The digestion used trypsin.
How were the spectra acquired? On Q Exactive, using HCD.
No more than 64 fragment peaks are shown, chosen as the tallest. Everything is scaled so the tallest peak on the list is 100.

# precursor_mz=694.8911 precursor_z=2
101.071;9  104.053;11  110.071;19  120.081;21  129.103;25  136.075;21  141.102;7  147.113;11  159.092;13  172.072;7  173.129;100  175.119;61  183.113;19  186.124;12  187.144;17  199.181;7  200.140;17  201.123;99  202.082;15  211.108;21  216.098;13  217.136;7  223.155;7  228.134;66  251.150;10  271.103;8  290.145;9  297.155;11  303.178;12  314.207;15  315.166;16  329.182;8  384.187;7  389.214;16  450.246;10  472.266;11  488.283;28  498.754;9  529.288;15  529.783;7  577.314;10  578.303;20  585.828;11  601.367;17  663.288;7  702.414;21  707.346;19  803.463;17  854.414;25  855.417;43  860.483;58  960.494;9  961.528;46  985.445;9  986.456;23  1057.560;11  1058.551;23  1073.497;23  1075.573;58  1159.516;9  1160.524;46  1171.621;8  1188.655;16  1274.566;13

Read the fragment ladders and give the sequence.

The precursor, m/z 694.8911 with charge state 2+, has neutral mass 1387.768 Da.

The y ions, taken from the C-terminus, build up from water plus a proton (19.018):
y1 175.119: +156.101 = R
y2 290.145: +115.026 = D
y3 389.214: +99.069 = V
y4 488.283: +99.069 = V
y5 601.367: +113.084 = L/I
y6 702.414: +101.047 = T
y7 803.463: +101.049 = T
y8 860.483: +57.020 = G
y9 961.528: +101.045 = T
y10 1075.573: +114.045 = N
y11 1188.655: +113.082 = L/I
MH+ exceeds the last y ion by 200.12, corresponding to a mass that would fit L/I + S, or T + V

b series, read from the N-terminus, starting from a proton (1.007):
b2 201.123: +200.116 = a mass that would fit L/I + S, or T + V
b3 314.207: +113.084 = L/I

So far the sequence reads [200.116]LNTGTTLVVDR, with masses in place of the unread parts. L is written for L/I.

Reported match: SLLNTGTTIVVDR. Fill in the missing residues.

Gap 200.116 -> SL (200.116)
Calculated mass 1387.767 Da; observed 1387.768 Da.

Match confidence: firm
Assigned peaks:
mz,ion
173.129,a2
201.123,b2
228.134,internal LN
175.119,y1
860.483,y8
1075.573,y10
961.528,y9
488.283,y4
1058.551,y10-NH3
702.414,y6
183.113,b2-H2O
803.463,y7
601.367,y5
200.140,internal LN-CO
1188.655,y11
389.214,y3
314.207,b3
216.098,internal NT
472.266,y9-H2O 2+
585.828,y11-H2O 2+
1057.560,y10-H2O
290.145,y2
329.182,internal LNT
1171.621,y11-NH3
529.783,y10-NH3 2+